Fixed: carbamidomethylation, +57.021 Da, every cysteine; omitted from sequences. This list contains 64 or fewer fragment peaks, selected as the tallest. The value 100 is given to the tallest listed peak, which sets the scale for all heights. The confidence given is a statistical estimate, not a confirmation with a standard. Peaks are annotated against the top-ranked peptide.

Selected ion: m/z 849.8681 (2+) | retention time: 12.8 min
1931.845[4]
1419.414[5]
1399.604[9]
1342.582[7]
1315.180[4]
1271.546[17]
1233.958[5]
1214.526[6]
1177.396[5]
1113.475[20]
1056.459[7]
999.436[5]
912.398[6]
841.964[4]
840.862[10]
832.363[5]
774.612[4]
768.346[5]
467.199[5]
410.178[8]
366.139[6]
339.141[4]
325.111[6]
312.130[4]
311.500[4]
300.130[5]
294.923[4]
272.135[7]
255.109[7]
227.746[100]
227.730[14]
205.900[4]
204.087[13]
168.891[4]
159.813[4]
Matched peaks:
768.346,y8
912.398,y10
999.436,y11
1056.459,y12
1113.475,y13
1214.526,y14
1271.546,y15
1342.582,y16
1399.604,y17
300.130,b5
339.141,b6-H2O
410.178,b7-H2O
467.199,b8-H2O
272.135,a5
840.862,precursor-H2O^2+
Best hit: GGGGAGAGTGGSGSSSGSSTSR (90%)
Modifications: none
Precursor error: +0.9 ppm
Intensity explained: 37%
Observed mass: 1697.722 Da
Order taken from the database: G1-A5, G13-S14, S15-R22

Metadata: Peptides were produced with trypsin as the protease. Fragmentation | HCD.